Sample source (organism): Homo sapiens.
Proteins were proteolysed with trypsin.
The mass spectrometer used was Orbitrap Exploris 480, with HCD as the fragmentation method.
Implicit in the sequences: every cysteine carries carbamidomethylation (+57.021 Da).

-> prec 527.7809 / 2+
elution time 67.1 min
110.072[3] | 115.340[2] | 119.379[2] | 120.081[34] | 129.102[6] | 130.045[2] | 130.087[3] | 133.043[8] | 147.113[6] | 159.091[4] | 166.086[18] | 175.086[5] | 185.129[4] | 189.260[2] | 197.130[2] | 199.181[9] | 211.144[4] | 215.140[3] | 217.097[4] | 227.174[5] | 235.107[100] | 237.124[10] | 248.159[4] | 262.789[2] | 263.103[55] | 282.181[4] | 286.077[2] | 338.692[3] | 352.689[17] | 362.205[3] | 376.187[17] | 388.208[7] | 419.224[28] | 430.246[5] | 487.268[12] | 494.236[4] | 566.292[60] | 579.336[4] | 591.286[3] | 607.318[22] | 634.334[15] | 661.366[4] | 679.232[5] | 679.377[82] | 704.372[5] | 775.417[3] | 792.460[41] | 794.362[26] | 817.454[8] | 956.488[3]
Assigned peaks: a2 235.107, y5 679.377, b2 263.103, y6 792.460, immonium F 120.081, b3 376.187, y1 147.113, y1-H2O 129.102, y5-H2O 661.366, y1-NH3 130.087
Putative IDs: {"FDLQEKFK": 0.65, "something unlisted": 0.35}
Observed mass: 1053.547 Da
Probably co-isolated: DFCFGPWK, charge 2, m/z 528.73; its peaks: y3 430.246, y4 487.268, y5 634.334, y6 794.362